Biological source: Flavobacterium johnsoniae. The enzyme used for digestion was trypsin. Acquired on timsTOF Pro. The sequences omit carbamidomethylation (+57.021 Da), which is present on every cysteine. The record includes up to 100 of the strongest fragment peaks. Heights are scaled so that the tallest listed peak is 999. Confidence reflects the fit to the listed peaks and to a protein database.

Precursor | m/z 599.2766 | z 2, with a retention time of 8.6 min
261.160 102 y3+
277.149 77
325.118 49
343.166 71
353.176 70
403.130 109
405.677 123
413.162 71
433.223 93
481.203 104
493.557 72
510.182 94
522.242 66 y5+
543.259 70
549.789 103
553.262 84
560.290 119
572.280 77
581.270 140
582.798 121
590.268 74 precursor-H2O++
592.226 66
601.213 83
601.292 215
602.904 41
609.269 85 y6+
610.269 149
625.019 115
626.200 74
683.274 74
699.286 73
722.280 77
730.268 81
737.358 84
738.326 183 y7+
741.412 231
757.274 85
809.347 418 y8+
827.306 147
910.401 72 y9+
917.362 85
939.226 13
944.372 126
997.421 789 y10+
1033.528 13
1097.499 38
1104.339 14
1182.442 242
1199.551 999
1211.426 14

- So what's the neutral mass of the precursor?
  1196.539 Da, calculated as (m/z − 1.00728) × 2.

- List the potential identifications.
  TVSTAESCTGGK
Probability: 0.99
Runners-up: none

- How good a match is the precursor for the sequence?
  Expected m/z 599.2744; deviation +3.6 ppm.

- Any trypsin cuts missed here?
  There are none.

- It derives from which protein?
  CinA-like protein (Fjoh_4984, A5F9Y3), residues 275 to 286.